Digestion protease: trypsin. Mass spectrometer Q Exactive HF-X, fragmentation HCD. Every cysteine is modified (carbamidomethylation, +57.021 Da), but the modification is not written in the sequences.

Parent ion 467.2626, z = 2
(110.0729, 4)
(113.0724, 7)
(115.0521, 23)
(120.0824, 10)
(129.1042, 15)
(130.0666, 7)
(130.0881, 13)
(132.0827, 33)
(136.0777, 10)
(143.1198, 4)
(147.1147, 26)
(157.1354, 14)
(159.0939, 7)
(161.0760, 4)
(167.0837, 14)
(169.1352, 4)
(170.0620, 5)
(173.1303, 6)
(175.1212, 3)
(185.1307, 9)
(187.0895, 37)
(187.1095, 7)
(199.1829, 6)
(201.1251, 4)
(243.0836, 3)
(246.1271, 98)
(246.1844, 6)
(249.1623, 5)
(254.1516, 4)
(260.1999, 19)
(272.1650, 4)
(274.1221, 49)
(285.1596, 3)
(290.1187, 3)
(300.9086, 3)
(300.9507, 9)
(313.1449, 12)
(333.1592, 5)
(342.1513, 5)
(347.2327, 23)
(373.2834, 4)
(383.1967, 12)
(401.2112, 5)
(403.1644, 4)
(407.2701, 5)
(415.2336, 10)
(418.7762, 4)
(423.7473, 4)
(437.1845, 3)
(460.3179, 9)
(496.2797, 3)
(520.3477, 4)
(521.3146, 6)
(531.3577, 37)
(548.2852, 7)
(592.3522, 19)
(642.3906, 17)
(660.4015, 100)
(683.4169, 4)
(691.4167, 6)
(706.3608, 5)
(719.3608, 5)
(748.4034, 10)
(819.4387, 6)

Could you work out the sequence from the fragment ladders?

The neutral mass calculated from the precursor m/z 467.2626 and charge 2+ is 932.511 Da.

y series read C-terminus first; origin at water plus a proton (19.018):
y1 147.1147: +128.0969 = K
y2 260.1999: +113.0852 = L/I
y3 347.2327: +87.0328 = S
y4 460.3179: +113.0852 = L/I
y5 531.3577: +71.0398 = A
y6 660.4015: +129.0438 = E
End of the y ladder to MH+: 273.12 = a gap, perhaps C(+57.02) + L/I, or S + W

We read the b series from the N-terminus, starting from a proton (1.007):
b2 274.1221: +273.1148 = a gap, perhaps C(+57.02) + L/I, or S + W
b3 403.1644: +129.0423 = E

What the steps support is <273.1148>EALSLK; they leave the rest open. L = Leu or Ile.

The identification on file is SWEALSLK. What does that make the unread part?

SW accounts for the 273.1148 gap (calc. 273.111).
Its calculated mass is 932.497 Da, and the precursor gives 932.511.

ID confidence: 99%
Fragment matches: y_1 147.1147; y_2 260.1999; y_3 347.2327; y_4 460.3179; y_5 531.3577; y_6 660.4015; y_7 2+ 423.7473; b_2 274.1221; b_3 403.1644; y_1-H2O 129.1042; y_1-NH3 130.0881; y_6-H2O 642.3906; y_7-NH3 2+ 415.2336; a_2 246.1271; int AL-CO 157.1354; int LS-CO 173.1303; int AL 185.1307; int LS 201.1251; int ALS-H2O 254.1516; int ALS 272.1650; int EALS 401.2112; imm(W) 159.0939